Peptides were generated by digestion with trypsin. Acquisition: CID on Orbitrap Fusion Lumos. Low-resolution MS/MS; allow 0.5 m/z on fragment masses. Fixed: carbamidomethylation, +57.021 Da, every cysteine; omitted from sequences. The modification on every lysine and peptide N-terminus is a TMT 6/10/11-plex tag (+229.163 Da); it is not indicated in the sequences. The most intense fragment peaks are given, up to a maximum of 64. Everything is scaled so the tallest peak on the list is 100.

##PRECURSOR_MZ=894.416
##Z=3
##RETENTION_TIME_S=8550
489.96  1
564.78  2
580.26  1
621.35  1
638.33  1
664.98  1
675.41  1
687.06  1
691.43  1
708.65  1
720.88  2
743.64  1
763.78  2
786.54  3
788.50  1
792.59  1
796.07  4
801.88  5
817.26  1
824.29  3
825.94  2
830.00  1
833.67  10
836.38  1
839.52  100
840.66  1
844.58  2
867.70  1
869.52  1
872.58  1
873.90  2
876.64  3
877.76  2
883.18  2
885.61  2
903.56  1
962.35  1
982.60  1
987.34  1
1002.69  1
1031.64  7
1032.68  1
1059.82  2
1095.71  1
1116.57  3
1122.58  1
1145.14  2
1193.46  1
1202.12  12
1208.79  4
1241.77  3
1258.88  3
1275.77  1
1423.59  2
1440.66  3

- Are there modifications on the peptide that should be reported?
  Negative.

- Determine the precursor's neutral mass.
  Result 2680.226 Da; calc: (m/z − 1.00728) × 3.

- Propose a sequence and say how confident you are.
  TSEQLDQPISACCFNHNGNIF, probability 99%

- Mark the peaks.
  839.52 b20+++; 1202.12 b19++; 1031.64 b7+; 1241.77 b9+; 1258.88 b20++; 1116.57 b17++; 1440.66 y12+; 825.94 y14++; 1032.68 b7+ isotope

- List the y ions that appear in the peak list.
  y12 and y14.

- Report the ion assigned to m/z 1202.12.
  You are looking at b19++ at m/z 1202.12, which corresponds to the first 19 residues (TSEQLDQPISACCFNHNGN), charge 2+.

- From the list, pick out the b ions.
  b7, b9, b17, b19 and b20.